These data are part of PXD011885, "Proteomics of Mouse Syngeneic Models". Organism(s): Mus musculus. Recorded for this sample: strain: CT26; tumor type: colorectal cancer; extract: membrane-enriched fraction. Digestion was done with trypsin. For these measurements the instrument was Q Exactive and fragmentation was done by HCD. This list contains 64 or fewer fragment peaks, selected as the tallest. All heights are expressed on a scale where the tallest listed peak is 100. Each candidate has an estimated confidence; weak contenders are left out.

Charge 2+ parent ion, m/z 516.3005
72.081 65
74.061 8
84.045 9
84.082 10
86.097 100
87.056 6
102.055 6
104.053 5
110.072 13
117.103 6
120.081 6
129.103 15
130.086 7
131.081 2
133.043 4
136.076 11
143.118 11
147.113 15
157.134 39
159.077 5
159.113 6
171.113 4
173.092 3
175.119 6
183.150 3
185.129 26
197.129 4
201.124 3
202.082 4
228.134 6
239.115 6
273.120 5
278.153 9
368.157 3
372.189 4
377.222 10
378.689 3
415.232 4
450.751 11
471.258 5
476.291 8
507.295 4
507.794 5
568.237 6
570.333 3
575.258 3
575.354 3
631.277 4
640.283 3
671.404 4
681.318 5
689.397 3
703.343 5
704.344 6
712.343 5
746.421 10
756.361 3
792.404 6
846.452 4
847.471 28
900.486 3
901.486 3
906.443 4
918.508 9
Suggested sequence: LATGNVVVMK (99%)
Modified residues: none; Molecular formula: C45H82N12O13S; Theoretical neutral mass: 1030.5845 Da; Error: +1.9 ppm; Explained intensity: 70%; Organism: Mus musculus; Precursor neutral mass: 1030.586 Da
Fragment ions: {"72.08": "immonium V", "74.06": "immonium T", "84.08": "immonium K-NH3", "86.10": "immonium L/I", "87.06": "immonium N", "104.05": "immonium M", "129.10": "y1-H2O", "130.09": "y1-NH3", "131.08": "TG-CO internal", "147.11": "y1", "157.13": "a2", "159.08": "TG internal", "173.09": "AT internal", "185.13": "b2", "273.12": "TGN internal", "278.15": "y2", "372.19": "TGNV internal", "377.22": "y3", "415.23": "y8-H2O(2+)", "450.75": "y9-H2O(2+)", "476.29": "y4", "507.30": "precursor-H2O(2+)", "507.79": "precursor-H2O(2+) iso1", "575.35": "y5", "689.40": "y6", "746.42": "y7", "847.47": "y8", "901.49": "y9-NH3", "918.51": "y9"}